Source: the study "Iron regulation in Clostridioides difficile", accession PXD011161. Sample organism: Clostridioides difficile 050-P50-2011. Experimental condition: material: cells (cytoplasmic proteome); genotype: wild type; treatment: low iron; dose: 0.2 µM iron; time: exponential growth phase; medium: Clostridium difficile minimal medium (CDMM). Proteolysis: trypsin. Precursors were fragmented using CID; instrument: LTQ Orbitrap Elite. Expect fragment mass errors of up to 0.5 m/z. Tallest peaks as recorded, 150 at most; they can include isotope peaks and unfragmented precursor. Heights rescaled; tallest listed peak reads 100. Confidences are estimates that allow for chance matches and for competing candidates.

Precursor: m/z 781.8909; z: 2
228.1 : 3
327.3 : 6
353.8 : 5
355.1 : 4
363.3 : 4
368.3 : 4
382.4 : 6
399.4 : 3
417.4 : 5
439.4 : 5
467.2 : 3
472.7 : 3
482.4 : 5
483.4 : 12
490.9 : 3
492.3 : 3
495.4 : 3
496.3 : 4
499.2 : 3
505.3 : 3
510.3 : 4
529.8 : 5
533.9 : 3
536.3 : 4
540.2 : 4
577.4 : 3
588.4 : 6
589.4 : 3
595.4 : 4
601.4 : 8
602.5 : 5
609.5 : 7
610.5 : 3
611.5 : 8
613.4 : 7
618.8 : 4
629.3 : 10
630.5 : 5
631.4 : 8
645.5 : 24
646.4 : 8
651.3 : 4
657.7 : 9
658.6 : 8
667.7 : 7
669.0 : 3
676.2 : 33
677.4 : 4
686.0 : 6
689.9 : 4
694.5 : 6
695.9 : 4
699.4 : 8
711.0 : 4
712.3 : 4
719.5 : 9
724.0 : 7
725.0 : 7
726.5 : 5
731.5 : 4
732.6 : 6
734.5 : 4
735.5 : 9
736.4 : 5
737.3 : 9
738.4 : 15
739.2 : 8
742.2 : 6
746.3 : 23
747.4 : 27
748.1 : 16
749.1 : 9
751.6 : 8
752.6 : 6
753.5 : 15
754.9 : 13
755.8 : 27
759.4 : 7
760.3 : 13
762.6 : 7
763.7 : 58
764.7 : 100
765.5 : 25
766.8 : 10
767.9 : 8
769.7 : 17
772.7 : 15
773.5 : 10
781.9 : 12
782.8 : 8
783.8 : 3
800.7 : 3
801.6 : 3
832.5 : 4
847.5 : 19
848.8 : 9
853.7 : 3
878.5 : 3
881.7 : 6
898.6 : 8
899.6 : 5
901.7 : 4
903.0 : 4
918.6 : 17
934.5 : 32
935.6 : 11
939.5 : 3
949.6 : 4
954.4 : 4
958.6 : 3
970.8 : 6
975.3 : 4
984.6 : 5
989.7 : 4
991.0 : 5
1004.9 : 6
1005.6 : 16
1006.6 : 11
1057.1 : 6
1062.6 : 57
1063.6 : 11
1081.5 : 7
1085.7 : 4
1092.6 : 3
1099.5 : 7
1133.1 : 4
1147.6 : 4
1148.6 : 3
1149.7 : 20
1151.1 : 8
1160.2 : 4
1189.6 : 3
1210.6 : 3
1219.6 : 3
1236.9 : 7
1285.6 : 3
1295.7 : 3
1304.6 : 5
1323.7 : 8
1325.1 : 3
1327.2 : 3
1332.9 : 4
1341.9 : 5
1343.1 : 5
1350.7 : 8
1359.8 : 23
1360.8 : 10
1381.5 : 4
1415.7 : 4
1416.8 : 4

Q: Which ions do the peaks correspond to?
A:
417.4: y4
588.4: y6 +GN
645.5: y7 +G
746.3: y8 +T
847.5: y9 +T
934.5: y10 +S
1005.6: y11 +A
1062.6: y12 +G
1149.7: y13 +S
1350.7: y15 +NS
676.2: y15^2
327.3: b3 +VIN
629.3: b7
918.6: b10 +STT
1359.8: b15
399.4: y4-18
1219.6: y14-17
483.4: b5-18
611.5: b7-18
699.4: b8-17
958.6: b11-17
601.4: a7
646.4: y7 iso1
935.6: y10 iso1
1006.6: y11 iso1
1063.6: y12 iso1
1360.8: b15 iso1

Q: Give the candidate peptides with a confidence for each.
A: VINSSGASTTGGNNVGK
Estimated confidence: 99%

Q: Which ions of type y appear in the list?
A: y4, y6, y7, y8, y9, y10, y11, y12, y13 and y15.